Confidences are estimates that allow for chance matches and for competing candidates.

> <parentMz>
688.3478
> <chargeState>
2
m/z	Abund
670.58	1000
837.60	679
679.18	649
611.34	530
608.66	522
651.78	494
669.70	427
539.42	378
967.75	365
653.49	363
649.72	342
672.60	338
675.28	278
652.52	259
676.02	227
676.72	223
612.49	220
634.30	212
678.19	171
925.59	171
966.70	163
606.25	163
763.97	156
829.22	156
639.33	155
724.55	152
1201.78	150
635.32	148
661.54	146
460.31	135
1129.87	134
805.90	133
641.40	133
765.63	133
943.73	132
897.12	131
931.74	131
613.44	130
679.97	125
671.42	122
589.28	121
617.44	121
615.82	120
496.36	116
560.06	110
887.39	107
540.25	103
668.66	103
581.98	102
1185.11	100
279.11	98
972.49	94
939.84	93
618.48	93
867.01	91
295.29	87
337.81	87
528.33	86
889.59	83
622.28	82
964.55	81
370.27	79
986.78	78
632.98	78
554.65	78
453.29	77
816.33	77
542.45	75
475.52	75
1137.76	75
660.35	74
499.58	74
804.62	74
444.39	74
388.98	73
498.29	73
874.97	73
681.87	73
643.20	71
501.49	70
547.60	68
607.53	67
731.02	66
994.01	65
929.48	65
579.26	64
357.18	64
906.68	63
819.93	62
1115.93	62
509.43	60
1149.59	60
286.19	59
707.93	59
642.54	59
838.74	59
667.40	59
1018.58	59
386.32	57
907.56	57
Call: [Gln->pyro-Glu]-QQGLELLDSFSR - very high, 99%
Formula: C60H94N16O21
Monoisotopic mass: 1374.6779 Da
Error: +2.3 ppm
Intensity explained: 26%
Order not shown by the fragments: Q2-L4, F10-S11
Interpreted peaks: {"y4": 496.36, "b5": 539.42, "b5 iso1": 540.25, "y5": 611.34, "y5 iso1": 612.49, "y11^2+": 632.98, "b6": 652.52, "prec-18^2+": 679.18, "y6": 724.55, "b7": 765.63, "y7": 837.60, "y7 iso1": 838.74, "y8": 966.70, "b9": 967.75, "b11": 1201.78}

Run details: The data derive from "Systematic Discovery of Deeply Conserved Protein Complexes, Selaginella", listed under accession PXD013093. Material from Selaginella moellendorffii was analysed. Sample conditions: run type: fraction series; material: green tissue; extract: native protein extract, size exclusion chromatography; fraction: SEC fraction 03. Cleavage enzyme: trypsin. Spectra were acquired on Orbitrap Fusion Lumos. Fragment m/z values are accurate only to about 0.5.